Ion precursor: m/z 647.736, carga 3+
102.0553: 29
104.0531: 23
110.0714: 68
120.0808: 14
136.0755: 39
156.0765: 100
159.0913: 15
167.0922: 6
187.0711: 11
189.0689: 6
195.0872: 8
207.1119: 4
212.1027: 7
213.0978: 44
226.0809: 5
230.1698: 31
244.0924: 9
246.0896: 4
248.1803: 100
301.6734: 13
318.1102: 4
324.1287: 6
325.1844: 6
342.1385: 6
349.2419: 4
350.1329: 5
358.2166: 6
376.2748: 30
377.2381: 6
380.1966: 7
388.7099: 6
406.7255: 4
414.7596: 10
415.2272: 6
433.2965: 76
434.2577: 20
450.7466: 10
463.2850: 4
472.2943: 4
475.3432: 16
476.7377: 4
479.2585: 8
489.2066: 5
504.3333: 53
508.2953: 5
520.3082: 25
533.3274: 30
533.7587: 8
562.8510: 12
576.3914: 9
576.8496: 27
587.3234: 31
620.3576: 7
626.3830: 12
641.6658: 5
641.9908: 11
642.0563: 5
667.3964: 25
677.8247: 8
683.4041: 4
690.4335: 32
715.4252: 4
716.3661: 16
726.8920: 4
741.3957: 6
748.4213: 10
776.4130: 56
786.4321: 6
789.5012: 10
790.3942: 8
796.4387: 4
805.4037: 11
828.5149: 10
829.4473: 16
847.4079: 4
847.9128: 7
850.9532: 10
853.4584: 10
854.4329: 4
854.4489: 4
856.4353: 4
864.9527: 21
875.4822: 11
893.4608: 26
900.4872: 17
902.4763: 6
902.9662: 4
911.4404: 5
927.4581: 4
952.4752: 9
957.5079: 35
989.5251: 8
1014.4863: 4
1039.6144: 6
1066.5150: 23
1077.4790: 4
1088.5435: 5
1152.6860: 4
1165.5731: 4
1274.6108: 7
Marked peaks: y4 at 690.4335; whole tag at 230.1698; y1 at 376.2748; b8(2+) at 576.8496; b7(2+) at 520.3082; y2 at 475.3432; b3(2+) at 301.6734; b9(2+) at 626.3830; b5(2+) at 414.7596; y5 at 789.5012; b5 at 828.5149; y3 at 576.3914; b7 at 1039.6144; b4(2+) at 358.2166; prec-NH3(3+) at 642.0563; b4 at 715.4252; b10(2+) at 683.4041; b6(2+) at 463.2850; b8 at 1152.6860
Best hit: (tmt)-RTDLIPNLVNTVK(tmt) (confident)
Mods: a TMT 6/10/11-plex tag on the N-terminus and a TMT 6/10/11-plex tag on K13
Molecular formula: C81[13C]8H155N21[15N]2O24
Calculated monoisotopic mass: 1940.1824 Da
Bond coverage: 10 of 12
Protein match: LemA family protein (DQK91_17730, A0A6P1ZCA9)
Position in protein: 43-55
Protein's organism: Oceanidesulfovibrio marinus
Order taken from the database: R1-D3

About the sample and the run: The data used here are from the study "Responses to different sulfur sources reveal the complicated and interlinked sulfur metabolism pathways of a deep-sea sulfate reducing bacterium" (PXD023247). The sample originates from Oceanidesulfovibrio marinus. The sample: run type: fraction series; strain: CS1; material: cells. The protease used was trypsin. MS/MS on Q Exactive Plus, fragmentation by HCD.